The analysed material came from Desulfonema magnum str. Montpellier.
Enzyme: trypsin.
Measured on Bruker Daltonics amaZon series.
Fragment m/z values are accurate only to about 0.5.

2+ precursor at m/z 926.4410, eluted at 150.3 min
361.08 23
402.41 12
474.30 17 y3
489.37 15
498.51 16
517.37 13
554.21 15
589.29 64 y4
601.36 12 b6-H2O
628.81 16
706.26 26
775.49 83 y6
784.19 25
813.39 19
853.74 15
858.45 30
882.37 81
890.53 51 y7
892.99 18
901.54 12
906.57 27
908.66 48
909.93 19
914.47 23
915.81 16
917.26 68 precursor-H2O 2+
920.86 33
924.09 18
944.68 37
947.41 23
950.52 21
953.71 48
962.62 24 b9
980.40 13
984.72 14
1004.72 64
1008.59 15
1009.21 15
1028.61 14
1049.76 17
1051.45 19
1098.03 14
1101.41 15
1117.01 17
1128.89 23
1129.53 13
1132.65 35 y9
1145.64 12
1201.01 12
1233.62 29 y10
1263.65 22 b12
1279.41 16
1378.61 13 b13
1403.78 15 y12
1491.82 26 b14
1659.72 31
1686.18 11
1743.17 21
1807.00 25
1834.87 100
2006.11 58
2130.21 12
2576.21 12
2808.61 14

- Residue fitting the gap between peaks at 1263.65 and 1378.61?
  Here the gap is 114.96, a match for aspartate (D) with its residue mass of 115.03.

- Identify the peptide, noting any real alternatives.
  EATFGLTEIDGEDIWR (99%)